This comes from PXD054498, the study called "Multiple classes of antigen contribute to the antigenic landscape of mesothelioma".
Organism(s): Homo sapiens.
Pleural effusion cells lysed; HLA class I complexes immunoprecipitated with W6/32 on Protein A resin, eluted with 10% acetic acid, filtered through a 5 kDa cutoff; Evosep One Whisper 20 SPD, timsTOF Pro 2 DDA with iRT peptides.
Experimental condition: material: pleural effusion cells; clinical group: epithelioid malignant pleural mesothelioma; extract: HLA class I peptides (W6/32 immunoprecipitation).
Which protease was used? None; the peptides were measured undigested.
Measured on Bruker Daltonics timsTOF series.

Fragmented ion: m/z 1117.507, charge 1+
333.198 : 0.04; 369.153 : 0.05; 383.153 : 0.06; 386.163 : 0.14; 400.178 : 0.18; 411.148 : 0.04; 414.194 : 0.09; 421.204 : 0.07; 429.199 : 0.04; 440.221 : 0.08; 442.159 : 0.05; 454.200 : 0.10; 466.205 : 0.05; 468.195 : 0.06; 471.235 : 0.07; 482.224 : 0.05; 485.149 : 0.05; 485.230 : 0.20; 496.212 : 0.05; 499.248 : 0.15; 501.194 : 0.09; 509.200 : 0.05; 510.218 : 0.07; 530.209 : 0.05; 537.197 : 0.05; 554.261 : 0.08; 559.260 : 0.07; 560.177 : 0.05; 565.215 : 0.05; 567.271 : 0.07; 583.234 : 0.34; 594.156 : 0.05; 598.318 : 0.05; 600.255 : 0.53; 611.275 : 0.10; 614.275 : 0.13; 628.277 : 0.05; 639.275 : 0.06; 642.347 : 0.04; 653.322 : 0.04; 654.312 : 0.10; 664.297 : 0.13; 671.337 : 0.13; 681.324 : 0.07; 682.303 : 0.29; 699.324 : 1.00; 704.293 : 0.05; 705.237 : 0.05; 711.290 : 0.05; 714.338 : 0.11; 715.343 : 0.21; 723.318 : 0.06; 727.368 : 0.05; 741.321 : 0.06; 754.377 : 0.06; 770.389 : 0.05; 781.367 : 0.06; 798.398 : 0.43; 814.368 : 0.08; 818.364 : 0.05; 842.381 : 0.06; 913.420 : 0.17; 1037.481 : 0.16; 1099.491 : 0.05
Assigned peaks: y7 = 818.36 | b4 = 414.19 | b5 = 485.23 | b6 = 600.26 | b7 = 699.32 | b8 = 798.40 | b9 = 913.42 | b6-NH3 = 583.23 | b7-H2O = 681.32 | b7-NH3 = 682.30 | b8-NH3 = 781.37 | a7 = 671.34 | a8 = 770.39 | p-H2O = 1099.49 | int. VNAD = 400.18 | int. DVVD = 429.20
Proposed peptide: AEVNADVVDW, 99%
Molecular formula: C49H72N12O18
Share of listed intensity explained: 51%
Bonds covered: 7 of 9
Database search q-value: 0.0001
Organism: Homo sapiens
Precursor neutral mass: 1116.500 Da
Order not shown by the fragments: A1-V3